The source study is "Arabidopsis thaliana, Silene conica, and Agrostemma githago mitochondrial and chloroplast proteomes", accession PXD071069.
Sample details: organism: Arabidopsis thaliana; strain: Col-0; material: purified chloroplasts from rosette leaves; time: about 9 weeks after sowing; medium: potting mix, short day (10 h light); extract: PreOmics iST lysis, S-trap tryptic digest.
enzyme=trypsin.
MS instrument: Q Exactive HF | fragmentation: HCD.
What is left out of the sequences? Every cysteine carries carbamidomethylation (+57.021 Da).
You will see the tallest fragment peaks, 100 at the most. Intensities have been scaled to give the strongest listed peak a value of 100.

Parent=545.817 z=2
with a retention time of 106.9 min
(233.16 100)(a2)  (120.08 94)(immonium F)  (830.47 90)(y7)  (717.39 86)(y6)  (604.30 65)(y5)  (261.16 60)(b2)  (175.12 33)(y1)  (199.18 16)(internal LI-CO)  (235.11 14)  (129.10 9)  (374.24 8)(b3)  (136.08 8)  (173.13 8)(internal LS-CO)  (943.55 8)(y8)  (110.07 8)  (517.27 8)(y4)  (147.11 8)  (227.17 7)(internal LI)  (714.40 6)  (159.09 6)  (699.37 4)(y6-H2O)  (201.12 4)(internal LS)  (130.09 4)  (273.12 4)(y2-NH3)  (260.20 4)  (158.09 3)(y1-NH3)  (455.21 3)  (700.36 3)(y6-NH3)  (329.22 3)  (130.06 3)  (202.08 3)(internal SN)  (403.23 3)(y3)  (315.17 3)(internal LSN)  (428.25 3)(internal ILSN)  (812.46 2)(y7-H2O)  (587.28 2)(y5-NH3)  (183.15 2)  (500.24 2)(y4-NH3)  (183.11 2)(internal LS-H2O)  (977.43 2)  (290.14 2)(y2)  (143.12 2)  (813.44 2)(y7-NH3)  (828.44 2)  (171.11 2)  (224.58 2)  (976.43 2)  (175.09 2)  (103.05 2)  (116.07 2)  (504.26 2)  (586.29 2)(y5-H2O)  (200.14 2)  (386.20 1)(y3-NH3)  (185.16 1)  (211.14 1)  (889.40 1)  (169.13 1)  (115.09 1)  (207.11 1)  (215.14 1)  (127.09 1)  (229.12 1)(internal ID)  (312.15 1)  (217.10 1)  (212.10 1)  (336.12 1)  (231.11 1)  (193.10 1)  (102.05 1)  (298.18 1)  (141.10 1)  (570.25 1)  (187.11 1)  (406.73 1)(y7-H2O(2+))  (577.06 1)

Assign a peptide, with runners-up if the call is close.
FLILSNIDR (firm)

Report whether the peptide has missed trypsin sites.
No site was missed.

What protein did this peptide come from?
Protein translocase subunit SECA1, chloroplastic (SECA1, Q9SYI0, Arabidopsis thaliana), residues 914 to 922 (not unique: other genes encoding it, 5).